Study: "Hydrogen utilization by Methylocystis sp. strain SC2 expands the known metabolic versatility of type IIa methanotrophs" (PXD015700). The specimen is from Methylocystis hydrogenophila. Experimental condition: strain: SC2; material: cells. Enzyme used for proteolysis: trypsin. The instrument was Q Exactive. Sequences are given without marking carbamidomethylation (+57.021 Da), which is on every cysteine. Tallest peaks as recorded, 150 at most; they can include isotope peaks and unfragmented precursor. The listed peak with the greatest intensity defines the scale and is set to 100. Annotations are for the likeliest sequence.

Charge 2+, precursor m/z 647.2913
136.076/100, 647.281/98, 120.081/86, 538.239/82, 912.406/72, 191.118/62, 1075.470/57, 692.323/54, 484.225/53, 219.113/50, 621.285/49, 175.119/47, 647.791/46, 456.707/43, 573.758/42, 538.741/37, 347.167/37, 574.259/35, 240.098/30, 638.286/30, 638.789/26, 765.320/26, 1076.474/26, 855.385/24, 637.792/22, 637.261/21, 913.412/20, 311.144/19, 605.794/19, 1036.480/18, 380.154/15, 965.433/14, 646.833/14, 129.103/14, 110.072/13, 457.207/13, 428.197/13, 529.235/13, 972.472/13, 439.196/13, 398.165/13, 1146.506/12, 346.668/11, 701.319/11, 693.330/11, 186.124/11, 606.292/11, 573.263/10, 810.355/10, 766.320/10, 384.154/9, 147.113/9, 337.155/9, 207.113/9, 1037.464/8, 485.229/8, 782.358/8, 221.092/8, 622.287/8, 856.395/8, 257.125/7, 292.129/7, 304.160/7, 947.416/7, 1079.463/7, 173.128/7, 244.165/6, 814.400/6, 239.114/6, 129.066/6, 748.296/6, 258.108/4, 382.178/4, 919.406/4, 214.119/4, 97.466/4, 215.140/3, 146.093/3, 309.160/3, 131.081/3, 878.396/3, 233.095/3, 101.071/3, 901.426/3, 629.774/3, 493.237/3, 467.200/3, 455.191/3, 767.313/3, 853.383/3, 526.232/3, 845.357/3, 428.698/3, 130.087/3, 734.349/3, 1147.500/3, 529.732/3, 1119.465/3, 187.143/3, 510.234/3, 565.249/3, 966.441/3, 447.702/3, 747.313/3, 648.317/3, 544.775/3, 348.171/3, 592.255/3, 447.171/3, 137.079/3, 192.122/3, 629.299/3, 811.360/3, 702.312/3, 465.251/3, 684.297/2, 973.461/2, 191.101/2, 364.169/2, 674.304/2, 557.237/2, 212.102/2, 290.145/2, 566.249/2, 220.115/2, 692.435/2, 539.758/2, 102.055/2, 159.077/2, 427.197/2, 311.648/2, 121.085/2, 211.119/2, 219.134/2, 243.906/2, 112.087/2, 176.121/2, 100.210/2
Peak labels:
ion	m/z
immonium H	110.072
immonium R-NH3	112.087
immonium F	120.081
immonium F M+1	121.085
immonium Y	136.076
immonium Y M+1	137.079
y1	175.119
y1 M+1	176.121
a2	191.118
a2 M+1	192.122
b2	219.113
b2 M+1	220.115
int(YG)	221.092
y2	290.145
int(AYG)	292.129
y5(2+)	311.144
y5(2+) M+1	311.648
y6(2+)	346.668
y3	347.167
y3 M+1	348.171
b3-H2O	364.169
b3	382.178
int(YGY)	384.154
y7(2+)	428.197
y7(2+) M+1	428.698
b4	439.196
int(HHGD)	447.171
y8-H2O(2+)	447.702
int(AYGY)	455.191
y8(2+)	456.707
y8(2+) M+1	457.207
y4-NH3	467.200
y4	484.225
y4 M+1	485.229
y9-H2O(2+)	529.235
y9-H2O(2+) M+1	529.732
y9(2+)	538.239
y9(2+) M+1	538.741
y10-NH3(2+)	565.249
y10(2+)	573.758
y10(2+) M+1	574.259
y5	621.285
y5 M+1	622.287
prec-H2O(2+)	638.286
prec-H2O(2+) M+1	638.789
y6	692.323
y6 M+1	693.330
a7	782.358
b7	810.355
b7 M+1	811.360
y7	855.385
y7 M+1	856.395
y8	912.406
y8 M+1	913.412
b8	947.416
y9	1075.470
y9 M+1	1076.474
b10	1119.465
y10	1146.506
y10 M+1	1147.500
Candidate: FAYGYAHHGDR
Probability: 99%
Other candidates: none
Modified residues: none
Chemical formula: C59H76N18O16
Calculated mass: 1292.5687 Da
Bond coverage: 10 of 10
Precursor neutral mass: 1292.568 Da